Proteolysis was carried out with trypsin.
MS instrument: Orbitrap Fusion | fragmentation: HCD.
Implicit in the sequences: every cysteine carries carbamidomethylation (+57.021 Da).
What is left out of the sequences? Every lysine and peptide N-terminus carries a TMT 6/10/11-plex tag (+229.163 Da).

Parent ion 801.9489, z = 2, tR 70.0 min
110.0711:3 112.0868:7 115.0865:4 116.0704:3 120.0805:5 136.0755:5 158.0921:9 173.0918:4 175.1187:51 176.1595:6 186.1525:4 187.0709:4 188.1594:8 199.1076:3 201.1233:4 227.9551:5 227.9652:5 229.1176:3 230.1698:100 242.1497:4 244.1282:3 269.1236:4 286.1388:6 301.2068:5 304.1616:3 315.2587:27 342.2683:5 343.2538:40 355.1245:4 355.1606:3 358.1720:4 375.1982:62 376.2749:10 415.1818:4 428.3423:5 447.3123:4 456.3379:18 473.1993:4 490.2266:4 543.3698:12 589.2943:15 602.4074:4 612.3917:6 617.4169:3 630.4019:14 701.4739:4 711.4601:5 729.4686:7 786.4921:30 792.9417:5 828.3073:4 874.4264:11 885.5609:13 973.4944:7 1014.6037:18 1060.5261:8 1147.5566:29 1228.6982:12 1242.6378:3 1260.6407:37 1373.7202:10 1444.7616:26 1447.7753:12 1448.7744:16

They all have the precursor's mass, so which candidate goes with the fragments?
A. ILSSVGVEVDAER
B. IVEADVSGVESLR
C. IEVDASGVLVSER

Candidate A.

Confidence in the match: almost certain
Marked peaks: 112.0868 imm. R-NH3; 158.0921 y1-NH3; 175.1187 y1; 187.0709 internal DA; 201.1233 internal LS; 229.1176 internal VE; 230.1698 intact tag; 244.1282 internal SVG; 286.1388 internal GVE; 304.1616 y2; 315.2587 a1; 343.2538 b1; 358.1720 y3-NH3; 375.1982 y3; 415.1818 internal EVDA; 428.3423 a2; 456.3379 b2; 473.1993 y4-NH3; 490.2266 y4; 543.3698 b3; 589.2943 y5; 602.4074 a4; 612.3917 b4-H2O; 630.4019 b4; 701.4739 a5; 711.4601 b5-H2O; 729.4686 b5; 786.4921 b6; 792.9417 precursor-H2O²⁺; 874.4264 y8; 885.5609 b7; 973.4944 y9; 1014.6037 b8; 1060.5261 y10; 1147.5566 y11; 1228.6982 b10; 1242.6378 y12-H2O; 1260.6407 y12